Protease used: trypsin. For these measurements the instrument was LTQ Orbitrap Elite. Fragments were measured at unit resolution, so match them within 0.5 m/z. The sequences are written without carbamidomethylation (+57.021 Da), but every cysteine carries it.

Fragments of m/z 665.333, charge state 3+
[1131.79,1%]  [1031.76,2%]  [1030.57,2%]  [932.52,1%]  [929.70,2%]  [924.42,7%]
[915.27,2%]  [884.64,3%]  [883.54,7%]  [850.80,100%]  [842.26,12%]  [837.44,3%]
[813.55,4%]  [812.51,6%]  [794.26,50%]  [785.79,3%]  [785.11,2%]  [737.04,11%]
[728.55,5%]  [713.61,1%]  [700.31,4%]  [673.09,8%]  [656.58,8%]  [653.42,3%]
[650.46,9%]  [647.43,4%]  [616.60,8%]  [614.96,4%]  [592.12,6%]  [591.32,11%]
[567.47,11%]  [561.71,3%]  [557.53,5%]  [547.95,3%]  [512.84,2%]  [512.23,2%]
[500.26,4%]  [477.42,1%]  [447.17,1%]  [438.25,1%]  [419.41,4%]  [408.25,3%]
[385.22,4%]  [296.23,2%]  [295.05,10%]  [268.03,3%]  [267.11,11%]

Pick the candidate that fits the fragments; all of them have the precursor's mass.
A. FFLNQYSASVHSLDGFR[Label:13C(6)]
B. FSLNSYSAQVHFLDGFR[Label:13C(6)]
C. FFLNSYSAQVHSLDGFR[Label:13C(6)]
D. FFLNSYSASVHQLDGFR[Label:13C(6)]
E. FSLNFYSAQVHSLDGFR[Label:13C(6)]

Answer: A, FFLNQYSASVHSLDGFR[Label:13C(6)].

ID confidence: secure
Peak assignments: 385.22: y3; 500.26: y4; 700.31: y6; 837.44: y7; 419.41: y7²⁺; 512.23: y9²⁺; 547.95: y10²⁺; 591.32: y11²⁺; 673.09: y12²⁺; 737.04: y13²⁺; 794.26: y14²⁺; 850.80: y15²⁺; 567.47: y15³⁺; 295.05: b2; 408.25: b3; 650.46: b5; 842.26: y15-NH3²⁺; 267.11: a2